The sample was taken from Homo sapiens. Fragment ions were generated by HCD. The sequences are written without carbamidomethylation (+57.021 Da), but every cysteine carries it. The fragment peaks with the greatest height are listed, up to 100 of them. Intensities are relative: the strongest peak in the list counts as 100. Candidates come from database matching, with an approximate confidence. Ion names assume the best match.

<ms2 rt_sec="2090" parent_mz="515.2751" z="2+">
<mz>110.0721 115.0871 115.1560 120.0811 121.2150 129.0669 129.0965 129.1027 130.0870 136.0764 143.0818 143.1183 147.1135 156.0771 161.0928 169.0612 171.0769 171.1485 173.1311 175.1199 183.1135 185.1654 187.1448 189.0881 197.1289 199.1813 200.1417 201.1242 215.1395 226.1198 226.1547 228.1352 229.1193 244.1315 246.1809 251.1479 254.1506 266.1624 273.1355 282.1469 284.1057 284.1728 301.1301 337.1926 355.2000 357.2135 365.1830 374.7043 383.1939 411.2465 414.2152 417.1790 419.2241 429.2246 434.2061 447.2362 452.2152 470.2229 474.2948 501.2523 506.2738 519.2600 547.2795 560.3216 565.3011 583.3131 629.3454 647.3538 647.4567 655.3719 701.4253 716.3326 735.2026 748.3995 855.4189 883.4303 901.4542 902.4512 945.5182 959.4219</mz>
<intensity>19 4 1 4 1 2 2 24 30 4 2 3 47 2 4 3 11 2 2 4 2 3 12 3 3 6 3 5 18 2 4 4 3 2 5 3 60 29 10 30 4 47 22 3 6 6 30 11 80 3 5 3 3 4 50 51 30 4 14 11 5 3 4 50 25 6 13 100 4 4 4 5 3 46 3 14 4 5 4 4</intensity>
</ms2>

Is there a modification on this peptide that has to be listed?
Yes (cyclisation to pyroglutamate on the N-terminus).

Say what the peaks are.
mz,ion
110.07,imm(H)
129.10,y1-H2O
130.09,y1-NH3
136.08,imm(Y)
147.11,y1
161.09,TS-CO internal
169.06,b2
171.08,TS-H2O internal
173.13,SL-CO internal
183.11,SL-H2O internal
187.14,IT-CO internal
189.09,TS internal
197.13,IT-H2O internal
201.12,SL internal
215.14,IT internal
254.15,a3
266.16,y2-H2O
273.14,YH-CO internal
282.15,b3
284.17,y2
301.13,YH internal
355.20,a4
365.18,b4-H2O
374.70,y6++
383.19,b4
414.22,LYH internal
429.22,y3-H2O
447.24,y3
452.22,b5-H2O
470.22,b5
506.27,p-H2O++
560.32,y4
565.30,b6-H2O
583.31,b6
629.35,y5-H2O
647.35,y5
748.40,y6
883.43,b8

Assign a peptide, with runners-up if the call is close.
(pyro)-QGITSLYHK
P(correct): 99%